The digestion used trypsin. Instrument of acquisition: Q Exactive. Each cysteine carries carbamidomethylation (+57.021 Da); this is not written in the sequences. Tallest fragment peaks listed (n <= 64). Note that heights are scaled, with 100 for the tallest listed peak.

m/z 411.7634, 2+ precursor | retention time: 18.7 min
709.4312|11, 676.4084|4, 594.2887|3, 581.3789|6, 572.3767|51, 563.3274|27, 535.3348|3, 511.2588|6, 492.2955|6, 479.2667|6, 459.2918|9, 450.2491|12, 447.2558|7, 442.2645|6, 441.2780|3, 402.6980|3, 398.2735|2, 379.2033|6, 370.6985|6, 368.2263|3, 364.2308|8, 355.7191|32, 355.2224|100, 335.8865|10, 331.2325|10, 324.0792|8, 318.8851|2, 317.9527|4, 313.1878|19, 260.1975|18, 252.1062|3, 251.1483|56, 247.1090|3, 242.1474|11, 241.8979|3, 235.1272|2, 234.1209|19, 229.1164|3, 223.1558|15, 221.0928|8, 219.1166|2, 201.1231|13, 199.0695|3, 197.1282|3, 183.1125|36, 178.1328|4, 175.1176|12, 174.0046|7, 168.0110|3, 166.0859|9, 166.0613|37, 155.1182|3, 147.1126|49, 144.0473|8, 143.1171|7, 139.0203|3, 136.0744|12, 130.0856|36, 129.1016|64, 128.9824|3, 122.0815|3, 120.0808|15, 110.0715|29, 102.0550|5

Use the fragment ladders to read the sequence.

Since the precursor at m/z 411.7634 has charge 2+, its neutral mass is 821.512 Da.

In the y series, reading runs from the C-terminus and begins at water plus a proton (19.018):
y1 147.1126: +128.0948 = K
y2 260.1975: +113.0849 = L/I
y3 331.2325: +71.0350 = A
y4 459.2918: +128.0593 = Q
y5 572.3767: +113.0849 = L/I
y6 709.4312: +137.0545 = H
Taking the last y ion from MH+ leaves 113.09 = L/I

From the N-terminus, the b series, with one proton (1.007) as its origin:
b2 251.1483: +250.1410 = maybe H + L/I; order not shown
b3 364.2308: +113.0825 = L/I
b4 492.2955: +128.0647 = Q
b5 563.3274: +71.0319 = A
b6 676.4084: +113.0810 = L/I
Last b ion to MH+ minus water: 128.10 = K

Peptide match IHLQALK; calc. mass 821.512 Da. The ladders do not distinguish L from I.

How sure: confident, 99%
Interpreted peaks: Imm-H 110.0715, y1-18 129.1016, y1-17 130.0856, y1 147.1126, a2 223.1558, internal LQ 242.1474, b2 251.1483, y2 260.1975, internal LQA 313.1878, y3 331.2325, y6^2+ 355.2224, b3 364.2308, y4-18 441.2780, y4-17 442.2645, y4 459.2918, b4 492.2955, a5 535.3348, b5 563.3274, y5 572.3767, b6 676.4084, y6 709.4312